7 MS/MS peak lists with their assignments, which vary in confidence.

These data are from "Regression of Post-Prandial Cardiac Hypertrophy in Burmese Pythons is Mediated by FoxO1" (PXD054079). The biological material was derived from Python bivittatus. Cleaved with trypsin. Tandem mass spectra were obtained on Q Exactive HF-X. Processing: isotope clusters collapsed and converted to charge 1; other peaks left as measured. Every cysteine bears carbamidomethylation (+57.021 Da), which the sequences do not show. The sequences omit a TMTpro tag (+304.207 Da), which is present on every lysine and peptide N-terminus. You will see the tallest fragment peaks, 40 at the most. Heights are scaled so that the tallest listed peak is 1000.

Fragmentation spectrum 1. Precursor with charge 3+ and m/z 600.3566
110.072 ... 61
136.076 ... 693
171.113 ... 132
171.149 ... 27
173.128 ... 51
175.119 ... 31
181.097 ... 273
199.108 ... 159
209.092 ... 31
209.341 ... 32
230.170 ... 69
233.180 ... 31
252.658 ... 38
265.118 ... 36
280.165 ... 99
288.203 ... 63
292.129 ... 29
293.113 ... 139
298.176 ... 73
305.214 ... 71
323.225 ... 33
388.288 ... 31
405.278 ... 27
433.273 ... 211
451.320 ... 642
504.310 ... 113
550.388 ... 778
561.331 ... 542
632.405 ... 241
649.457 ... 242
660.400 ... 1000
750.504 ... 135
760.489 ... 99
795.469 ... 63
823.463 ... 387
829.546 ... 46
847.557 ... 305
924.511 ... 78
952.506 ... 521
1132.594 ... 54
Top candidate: QAGVYEPTVVK
How sure: secure, 99%
Also possible: none close
Theoretical neutral mass: 1798.0486 Da
Error: -0.3 ppm
Cleavages seen: 10 of 10
Annotation:
b4: 660.40
y2: 550.39
immonium Y: 136.08
y1: 451.32
b3: 561.33
b6: 952.51
b5: 823.46
y5: 847.56
int(PT-H2O): 181.10
y3: 649.46
a4: 632.41
b1: 433.27
int(PT): 199.11
int(YE): 293.11
y4: 750.50
int(PT-CO): 171.11
b2: 504.31
int(PTV-H2O): 280.17
a6: 924.51
int(PTV): 298.18
intact tag: 305.21
a5: 795.47
b8-H2O: 1132.59
y5-H2O: 829.55
int(YE-CO): 265.12
a1: 405.28

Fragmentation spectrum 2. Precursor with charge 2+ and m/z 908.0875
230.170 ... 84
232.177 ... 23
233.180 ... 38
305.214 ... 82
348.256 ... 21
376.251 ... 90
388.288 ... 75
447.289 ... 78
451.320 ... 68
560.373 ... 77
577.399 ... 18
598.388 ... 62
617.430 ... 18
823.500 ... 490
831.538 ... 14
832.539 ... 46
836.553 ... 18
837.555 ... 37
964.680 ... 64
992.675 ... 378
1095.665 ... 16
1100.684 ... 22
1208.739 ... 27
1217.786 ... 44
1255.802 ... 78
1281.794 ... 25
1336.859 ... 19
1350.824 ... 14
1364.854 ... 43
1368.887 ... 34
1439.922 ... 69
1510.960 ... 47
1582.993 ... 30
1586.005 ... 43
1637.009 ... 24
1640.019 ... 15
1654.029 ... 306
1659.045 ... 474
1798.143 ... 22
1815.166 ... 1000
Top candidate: AALKPQFK
How sure: secure, 99%
Also possible: none close
Theoretical neutral mass: 1814.1600 Da
Error: +0.3 ppm
Cleavages seen: 6 of 7
Annotation:
p: 1815.17
y4: 823.50
b4: 992.68
b1: 376.25
intact tag: 305.21
b2: 447.29
y5: 1255.80
b3: 560.37
y7: 1439.92
y1: 451.32
a4: 964.68
y2: 598.39
b6: 1217.79
b7: 1364.85
y6: 1368.89
a1: 348.26
a7: 1336.86
int(ALK): 617.43

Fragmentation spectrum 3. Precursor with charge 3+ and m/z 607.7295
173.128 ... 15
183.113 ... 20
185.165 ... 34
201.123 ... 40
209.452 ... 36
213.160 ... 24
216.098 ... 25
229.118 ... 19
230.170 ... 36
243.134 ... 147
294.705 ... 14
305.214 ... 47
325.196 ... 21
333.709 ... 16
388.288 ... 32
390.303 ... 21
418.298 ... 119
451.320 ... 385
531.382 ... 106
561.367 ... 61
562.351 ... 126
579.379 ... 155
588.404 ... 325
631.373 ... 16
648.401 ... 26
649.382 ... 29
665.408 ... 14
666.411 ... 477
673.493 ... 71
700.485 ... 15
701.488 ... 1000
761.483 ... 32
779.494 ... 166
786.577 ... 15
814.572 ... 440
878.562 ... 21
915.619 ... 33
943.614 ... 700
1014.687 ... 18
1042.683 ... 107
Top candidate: LIGLLEVLSQK
How sure: secure, 99%
Also possible: none close
Theoretical neutral mass: 1820.1632 Da
Error: +1.9 ppm
Cleavages seen: 10 of 10
Annotation:
b4: 701.49
b6: 943.61
y3: 666.41
b5: 814.57
y1: 451.32
b3: 588.40
y4: 779.49
y2: 579.38
int(LE): 243.13
y2-NH3: 562.35
b1: 418.30
b7: 1042.68
b2: 531.38
a4: 673.49
y2-H2O: 561.37
intact tag: 305.21
int(LS): 201.12
int(VL-CO): 185.17
a6: 915.62
y4-H2O: 761.48
y3-NH3: 649.38
y3-H2O: 648.40
int(SQ): 216.10
int(VL): 213.16
y5: 878.56
y3-NH3++: 325.20
a1: 390.30
int(LS-H2O): 183.11
int(EV): 229.12
a7: 1014.69
y3++: 333.71
int(LS-CO): 173.13
a5: 786.58

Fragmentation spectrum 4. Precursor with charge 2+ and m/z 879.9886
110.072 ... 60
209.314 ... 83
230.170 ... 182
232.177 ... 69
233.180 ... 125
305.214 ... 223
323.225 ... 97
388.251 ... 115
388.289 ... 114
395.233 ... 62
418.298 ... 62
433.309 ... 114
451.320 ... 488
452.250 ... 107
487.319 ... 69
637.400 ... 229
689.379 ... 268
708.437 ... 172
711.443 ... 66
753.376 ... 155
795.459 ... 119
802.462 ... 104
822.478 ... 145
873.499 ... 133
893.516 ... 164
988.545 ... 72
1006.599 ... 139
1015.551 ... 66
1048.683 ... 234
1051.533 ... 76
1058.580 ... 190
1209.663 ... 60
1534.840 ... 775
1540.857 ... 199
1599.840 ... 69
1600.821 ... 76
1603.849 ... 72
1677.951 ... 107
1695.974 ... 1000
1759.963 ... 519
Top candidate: M(+15.99)VSDIANAWK
How sure: secure, 99%
Also possible: none close
Theoretical neutral mass: 1757.9631 Da
Error: -0.3 ppm
Cleavages seen: 7 of 9
Annotation:
y1: 451.32
b4-CH4SO: 689.38
y2: 637.40
intact tag: 305.21
b8-CH4SO: 1058.58
y3: 708.44
y5: 893.52
b4: 753.38
y4: 822.48
y6: 1006.60
b6-CH4SO: 873.50
y1-H2O: 433.31
b1: 452.25
b5-CH4SO: 802.46
b7: 1051.53
b2-CH4SO: 487.32

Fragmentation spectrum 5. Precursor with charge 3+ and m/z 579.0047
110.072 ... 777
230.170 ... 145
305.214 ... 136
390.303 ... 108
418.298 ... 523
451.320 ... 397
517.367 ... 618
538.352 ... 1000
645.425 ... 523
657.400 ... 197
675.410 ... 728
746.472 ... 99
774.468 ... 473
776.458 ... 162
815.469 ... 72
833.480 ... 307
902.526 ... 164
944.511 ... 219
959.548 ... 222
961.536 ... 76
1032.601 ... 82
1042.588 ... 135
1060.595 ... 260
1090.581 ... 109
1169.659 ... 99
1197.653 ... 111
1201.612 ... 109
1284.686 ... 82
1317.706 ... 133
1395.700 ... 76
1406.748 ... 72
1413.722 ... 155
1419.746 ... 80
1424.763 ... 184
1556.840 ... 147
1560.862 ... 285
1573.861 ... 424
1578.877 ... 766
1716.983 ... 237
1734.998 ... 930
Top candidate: LVQEQGTHSK
How sure: secure, 99%
Also possible: none close
Theoretical neutral mass: 1733.9921 Da
Error: +0.1 ppm
Cleavages seen: 9 of 9
Annotation:
y2: 538.35
p: 1735.00
immonium H: 110.07
y3: 675.41
b2: 517.37
b1: 418.30
b3: 645.43
b4: 774.47
y1: 451.32
y5: 833.48
b7: 1060.60
b6: 959.55
y6-NH3: 944.51
y3-H2O: 657.40
b5: 902.53
y4: 776.46
intact tag: 305.21
b7-H2O: 1042.59
y9: 1317.71
b8: 1197.65
y8-NH3: 1201.61
y7: 1090.58
a1: 390.30
a8: 1169.66
a4: 746.47
a7: 1032.60
b9: 1284.69
y6: 961.54
y5-H2O: 815.47

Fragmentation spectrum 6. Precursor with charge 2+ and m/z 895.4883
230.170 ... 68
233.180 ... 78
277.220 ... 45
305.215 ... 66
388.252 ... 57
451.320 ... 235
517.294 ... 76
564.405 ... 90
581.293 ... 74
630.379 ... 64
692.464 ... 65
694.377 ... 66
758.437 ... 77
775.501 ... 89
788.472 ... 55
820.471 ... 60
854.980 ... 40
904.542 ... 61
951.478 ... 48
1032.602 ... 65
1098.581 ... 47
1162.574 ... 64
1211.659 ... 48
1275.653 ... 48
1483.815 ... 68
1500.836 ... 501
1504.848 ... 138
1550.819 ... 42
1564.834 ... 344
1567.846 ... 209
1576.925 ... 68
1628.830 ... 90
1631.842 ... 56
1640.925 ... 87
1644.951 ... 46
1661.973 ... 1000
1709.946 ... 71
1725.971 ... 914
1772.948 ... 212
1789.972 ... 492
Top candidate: M(+15.99)EIQEM(+15.99)QLK
How sure: uncertain, 45%
Also possible: M(+15.99)ELQEM(+15.99)QLK - uncertain, 40%
Mass alone cannot separate the I and L versions.
Annotation, taking the likeliest candidate:
p: 1789.97
y1: 451.32
y2: 564.41
y4-CH4SO: 775.50
b4-CH4SO: 758.44
b2-CH4SO: 517.29
b2: 581.29
intact tag: 305.22
b3: 694.38
y6-CH4SO: 1032.60
y3: 692.46
b3-CH4SO: 630.38
b7-CH4SO: 1162.57
y5-CH4SO: 904.54
b8-CH4SO: 1275.65
b5: 951.48

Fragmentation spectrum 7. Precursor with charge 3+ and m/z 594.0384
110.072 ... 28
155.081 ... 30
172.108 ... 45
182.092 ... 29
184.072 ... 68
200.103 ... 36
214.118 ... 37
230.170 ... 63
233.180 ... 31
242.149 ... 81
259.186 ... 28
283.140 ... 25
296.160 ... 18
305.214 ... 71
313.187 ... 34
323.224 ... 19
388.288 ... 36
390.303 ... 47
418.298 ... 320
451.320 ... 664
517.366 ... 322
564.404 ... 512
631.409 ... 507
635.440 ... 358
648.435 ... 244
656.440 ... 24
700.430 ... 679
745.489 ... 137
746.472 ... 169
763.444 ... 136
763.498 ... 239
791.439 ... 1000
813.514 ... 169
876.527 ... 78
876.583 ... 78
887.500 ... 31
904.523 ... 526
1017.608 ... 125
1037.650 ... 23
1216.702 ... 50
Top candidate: IVNCLIQALK
How sure: secure, 99%
Also possible: none close
Theoretical neutral mass: 1779.0938 Da
Error: -0.2 ppm
Cleavages seen: 9 of 9
Annotation:
b4: 791.44
y1: 451.32
b5: 904.52
y2: 564.40
b3: 631.41
y3: 635.44
b2: 517.37
b1: 418.30
y4: 763.50
y4-NH3: 746.47
y4-H2O: 745.49
a4: 763.44
b6: 1017.61
int(IQ): 242.15
a5: 876.53
y5: 876.58
intact tag: 305.21
b8: 1216.70
a1: 390.30
int(QA-CO): 172.11
int(VN): 214.12
int(QA): 200.10
int(IQA): 313.19
b5-NH3: 887.50